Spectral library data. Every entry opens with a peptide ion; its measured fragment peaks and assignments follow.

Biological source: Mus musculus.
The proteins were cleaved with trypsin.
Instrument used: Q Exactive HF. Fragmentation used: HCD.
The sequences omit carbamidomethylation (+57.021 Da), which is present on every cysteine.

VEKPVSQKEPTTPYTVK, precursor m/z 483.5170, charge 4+
101.071 11 imm(Q)
102.055 20 imm(E)
105.066 5
106.766 4
110.071 11
115.087 6
120.081 9
120.527 4
124.039 4
129.102 100 y1-H2O+
130.086 25 y1-NH3+
136.076 17 imm(Y)
145.755 4
146.023 4
147.113 34 y1+
155.081 4
165.979 4
167.081 4
169.097 4
169.133 13
173.128 6
175.118 16
181.097 5
188.954 4
195.148 4
197.128 8
199.108 6
199.181 5
201.123 22 a2+
222.124 4
225.123 4
226.119 5
229.118 4 b2+
232.139 5
233.128 10
240.134 25
244.165 11
246.180 5 y2+
254.146 4
260.196 5
261.122 7
288.761 4
292.128 6
304.176 5 y5++
344.159 8 int. TPY-H2O
345.225 9
347.229 12 y3+
357.213 4 b3+
362.170 15 int. TPY
444.219 8
487.334 7
510.291 11 y4+
515.255 5
552.319 6
607.344 44 y5+
615.392 6
645.303 5
651.346 8
717.446 4
735.300 11
752.401 6
802.403 6
844.985 5
906.485 6 y8+
Confidence: high

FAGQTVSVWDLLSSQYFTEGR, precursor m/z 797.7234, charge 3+
101.071 19 imm(Q)
103.054 7
110.071 11
120.081 100 imm(F)
129.102 33
130.065 8
130.086 11
136.076 34 imm(Y)
143.118 13
147.113 11
159.092 25 imm(W)
171.112 9
173.128 9 int. TV-CO
175.119 17 y1+
183.149 11
191.117 13 a2+
197.128 10
201.123 26 int. TV
211.144 11
212.102 9
215.138 10
216.097 9 int. SQ
219.112 24 b2+
226.118 8
228.134 10
229.118 12 int. DL
232.140 31 y2+
242.149 11
243.134 7
270.143 7
285.086 12
286.152 7 int. VW
292.128 13 int. QY
302.112 22 int. WD
361.183 13 y3+
404.191 7 b4+
415.197 6 int. WDL
458.236 7
462.229 19 y4+
488.212 9 b5-NH3+
604.305 13 b6+
609.297 37 y5+
631.349 19
633.358 19
655.319 8
673.329 7 b7-H2O+
718.387 7
744.430 7
754.388 9
772.358 44 y6+
790.407 7 b8+
900.416 15 y7+
987.450 29 y8+
999.483 8
1025.608 25
1043.462 11
1056.467 6 y9-H2O+
1074.480 61 y9+
1091.514 11 b10+
1092.499 8
1152.542 6
1186.564 6
1187.565 17 y10+
1415.667 7 y12+
Confidence: high